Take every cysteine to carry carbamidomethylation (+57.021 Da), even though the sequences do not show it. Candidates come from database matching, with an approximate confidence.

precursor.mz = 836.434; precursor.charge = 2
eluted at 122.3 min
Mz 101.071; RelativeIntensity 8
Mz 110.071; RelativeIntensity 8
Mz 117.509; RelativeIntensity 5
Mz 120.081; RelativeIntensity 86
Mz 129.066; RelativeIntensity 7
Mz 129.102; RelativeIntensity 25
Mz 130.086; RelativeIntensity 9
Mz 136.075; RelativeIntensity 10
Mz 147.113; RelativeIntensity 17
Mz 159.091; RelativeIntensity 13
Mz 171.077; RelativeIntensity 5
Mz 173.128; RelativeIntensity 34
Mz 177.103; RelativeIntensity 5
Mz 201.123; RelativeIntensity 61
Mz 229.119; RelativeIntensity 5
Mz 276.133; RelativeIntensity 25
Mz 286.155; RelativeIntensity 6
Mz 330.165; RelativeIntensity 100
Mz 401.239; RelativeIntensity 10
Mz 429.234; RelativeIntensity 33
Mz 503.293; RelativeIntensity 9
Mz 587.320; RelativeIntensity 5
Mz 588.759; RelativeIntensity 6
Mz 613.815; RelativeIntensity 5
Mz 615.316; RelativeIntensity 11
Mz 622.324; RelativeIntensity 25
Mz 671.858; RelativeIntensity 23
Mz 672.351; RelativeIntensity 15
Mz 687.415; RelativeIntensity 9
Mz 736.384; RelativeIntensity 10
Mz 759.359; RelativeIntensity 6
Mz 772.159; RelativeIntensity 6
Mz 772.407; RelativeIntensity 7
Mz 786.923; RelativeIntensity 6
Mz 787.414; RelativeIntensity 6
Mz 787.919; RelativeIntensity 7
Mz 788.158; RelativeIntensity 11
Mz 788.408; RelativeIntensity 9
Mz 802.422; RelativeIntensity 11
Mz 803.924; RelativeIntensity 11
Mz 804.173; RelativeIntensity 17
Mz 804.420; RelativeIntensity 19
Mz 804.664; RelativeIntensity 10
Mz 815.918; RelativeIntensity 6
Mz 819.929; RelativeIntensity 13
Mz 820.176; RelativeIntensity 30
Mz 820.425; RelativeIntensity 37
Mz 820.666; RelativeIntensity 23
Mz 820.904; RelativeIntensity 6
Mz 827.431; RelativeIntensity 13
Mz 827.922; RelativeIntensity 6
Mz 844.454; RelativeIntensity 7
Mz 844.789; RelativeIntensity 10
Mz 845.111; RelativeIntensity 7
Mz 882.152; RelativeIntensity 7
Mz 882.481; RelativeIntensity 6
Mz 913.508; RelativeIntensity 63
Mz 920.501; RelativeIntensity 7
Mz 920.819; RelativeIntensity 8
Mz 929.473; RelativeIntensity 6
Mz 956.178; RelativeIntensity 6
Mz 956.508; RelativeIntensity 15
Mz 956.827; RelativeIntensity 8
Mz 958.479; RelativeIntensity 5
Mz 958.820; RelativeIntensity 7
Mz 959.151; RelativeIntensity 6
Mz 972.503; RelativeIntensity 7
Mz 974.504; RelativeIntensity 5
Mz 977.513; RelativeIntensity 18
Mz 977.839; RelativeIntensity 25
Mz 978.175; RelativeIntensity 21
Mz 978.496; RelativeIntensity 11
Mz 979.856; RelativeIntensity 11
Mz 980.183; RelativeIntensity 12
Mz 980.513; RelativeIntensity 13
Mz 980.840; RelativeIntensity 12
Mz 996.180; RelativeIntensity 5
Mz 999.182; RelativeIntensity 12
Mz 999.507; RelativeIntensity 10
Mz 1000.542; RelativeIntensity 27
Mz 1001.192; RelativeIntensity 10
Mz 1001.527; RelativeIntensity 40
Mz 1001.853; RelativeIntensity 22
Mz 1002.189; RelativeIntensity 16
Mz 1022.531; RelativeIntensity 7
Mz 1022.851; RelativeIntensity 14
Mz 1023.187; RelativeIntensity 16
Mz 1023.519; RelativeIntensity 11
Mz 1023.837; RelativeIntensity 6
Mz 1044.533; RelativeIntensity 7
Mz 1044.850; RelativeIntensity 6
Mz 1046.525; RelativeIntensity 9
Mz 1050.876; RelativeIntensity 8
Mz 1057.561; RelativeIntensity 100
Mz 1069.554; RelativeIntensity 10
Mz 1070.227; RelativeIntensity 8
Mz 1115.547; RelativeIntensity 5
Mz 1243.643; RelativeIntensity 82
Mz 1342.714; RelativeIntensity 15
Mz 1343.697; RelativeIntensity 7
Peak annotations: {"147.113": "y1 +K", "503.293": "y4 +ARE", "687.415": "y6 +AL", "913.508": "y8 +PE", "1000.542": "y9 +S", "1057.561": "y10 +G", "1243.643": "y11 +W", "622.324": "y11++", "1342.714": "y12 +V", "671.858": "y12++", "736.384": "y13++ +E", "201.123": "b2 +SL", "330.165": "b3 +E", "429.234": "b4 +V", "615.316": "b5 +W", "759.359": "b7 +GS", "129.102": "y1-H2O", "130.086": "y1-NH3", "613.815": "y11-NH3++", "173.128": "a2", "401.239": "a4", "587.320": "a5", "827.431": "p-H2O++", "827.922": "p-NH3++", "229.119": "internal-EV", "286.155": "internal-VW", "159.091": "imm(W)"}
Rank 1: SLEVWGSPEALAREK
How sure: firm
Alternatives: none found
Chemical formula: C74H118N20O24
Explained intensity: 45%
Bond coverage: 9 of 14
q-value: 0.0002
Observed mass: 1670.853 Da
Order taken from the database: S1-L2, P8-E9, A10-L11, A12-E14

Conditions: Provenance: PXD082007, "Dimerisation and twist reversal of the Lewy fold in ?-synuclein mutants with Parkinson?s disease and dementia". In terms of species, the sample is from Homo sapiens. The peptides result from digestion with trypsin. Dissociation method: HCD.